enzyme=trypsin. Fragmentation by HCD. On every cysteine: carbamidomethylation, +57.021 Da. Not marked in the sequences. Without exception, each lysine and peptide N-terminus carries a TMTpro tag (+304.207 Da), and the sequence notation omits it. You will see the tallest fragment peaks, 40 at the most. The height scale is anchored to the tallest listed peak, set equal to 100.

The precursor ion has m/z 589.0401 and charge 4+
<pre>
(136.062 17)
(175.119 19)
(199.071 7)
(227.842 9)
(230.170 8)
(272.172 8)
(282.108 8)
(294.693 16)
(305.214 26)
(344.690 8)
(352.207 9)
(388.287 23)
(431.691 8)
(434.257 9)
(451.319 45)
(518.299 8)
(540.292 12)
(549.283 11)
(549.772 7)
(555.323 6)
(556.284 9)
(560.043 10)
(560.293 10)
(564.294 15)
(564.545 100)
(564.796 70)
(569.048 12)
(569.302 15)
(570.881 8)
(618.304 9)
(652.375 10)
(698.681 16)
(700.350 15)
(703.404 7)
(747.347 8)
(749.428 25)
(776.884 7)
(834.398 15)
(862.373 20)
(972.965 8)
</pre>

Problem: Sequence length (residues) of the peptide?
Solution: Residue count: 11.

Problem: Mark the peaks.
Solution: y1 +K = 451.319; y2(2+) +H = 294.693; y3 +D = 703.404; y3(2+) = 352.207; b1 +E = 434.257; b2 +D = 549.283; b3-H3PO4 = 618.304; b4-H3PO4 = 747.347; b5-H3PO4 = 862.373; b8-H3PO4(2+) = 776.884; b9-H3PO4(2+) = 834.398; prec-H3PO4(4+) = 564.545; intact tag = 305.214; prec-H3PO4(4+) M+1 = 564.796

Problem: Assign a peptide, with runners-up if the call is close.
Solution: EDS(ph)EDEKEDHK
ID confidence: very strong

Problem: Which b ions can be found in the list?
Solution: b1 and b2.

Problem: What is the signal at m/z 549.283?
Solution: The peak at m/z 549.283 belongs to b2, i.e. the first 2 residues (ED), charge 1+.

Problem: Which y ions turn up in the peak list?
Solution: y1, y2 and y3.

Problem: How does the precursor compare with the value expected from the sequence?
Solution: Calculated m/z 589.0399 implies an error of +0.4 ppm.